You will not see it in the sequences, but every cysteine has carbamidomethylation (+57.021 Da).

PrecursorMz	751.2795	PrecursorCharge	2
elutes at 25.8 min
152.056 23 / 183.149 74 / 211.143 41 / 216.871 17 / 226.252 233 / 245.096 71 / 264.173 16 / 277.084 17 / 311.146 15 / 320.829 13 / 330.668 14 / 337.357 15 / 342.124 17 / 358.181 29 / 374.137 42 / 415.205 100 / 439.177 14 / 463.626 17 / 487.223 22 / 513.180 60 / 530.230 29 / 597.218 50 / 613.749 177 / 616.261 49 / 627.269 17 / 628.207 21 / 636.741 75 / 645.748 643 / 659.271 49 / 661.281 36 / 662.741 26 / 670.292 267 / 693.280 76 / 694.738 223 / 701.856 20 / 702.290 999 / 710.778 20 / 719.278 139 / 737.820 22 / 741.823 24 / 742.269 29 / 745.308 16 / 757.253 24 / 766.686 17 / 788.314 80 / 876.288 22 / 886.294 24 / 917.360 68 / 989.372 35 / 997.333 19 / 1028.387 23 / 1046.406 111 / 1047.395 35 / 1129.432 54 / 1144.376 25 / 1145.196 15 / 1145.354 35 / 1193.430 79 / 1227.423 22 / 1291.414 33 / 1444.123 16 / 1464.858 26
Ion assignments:
mz,ion
342.124,y2 +S[Phospho]R
513.180,y5 +GGG
628.207,y6 +D
757.253,y7 +E
886.294,y8 +E
1144.376,y10 +EE
1291.414,y11 +M[Oxidation]
694.738,y12++ +P
211.143,b2 +LP
358.181,b3 +M[Oxidation]
487.223,b4 +E
616.261,b5 +E
745.308,b6 +E
989.372,b8 +ED
1046.406,b9 +G
415.205,y5-H3PO4
530.230,y6-H3PO4
659.271,y7-H3PO4
788.314,y8-H3PO4
917.360,y9-H3PO4
997.333,y9-H2O
1193.430,y11-H3PO4
1227.423,y11-CH4SO
597.218,y11-H3PO4++
645.748,y12-H3PO4++
662.741,y12-CH4SO++
1028.387,b9-H2O
183.149,a2
702.290,precursor-H3PO4++
719.278,precursor-CH4SO++
742.269,precursor-H2O++
245.096,PM[Oxidation] internal
277.084,M[Oxidation]E internal
374.137,PM[Oxidation]E internal
Possible sequences:
- LPM[Oxidation]EEEEDGGGS[Phospho]R, 0.99
Precursor mass error: +0.3 ppm | Share of listed intensity explained: 71% | Bond coverage: 10 of 12 | Source protein: AT-hook motif nuclear-localized protein 20 (AHL20, Q8GWQ2) | Position in protein: 214-226 | Species: Arabidopsis thaliana | Measured neutral mass: 1500.544 Da | Order taken from the database: S12-R13

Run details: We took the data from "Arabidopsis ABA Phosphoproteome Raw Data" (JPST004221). Sample organism: Arabidopsis thaliana. The protease here was trypsin. Instrument = Q Exactive; fragmentation = HCD.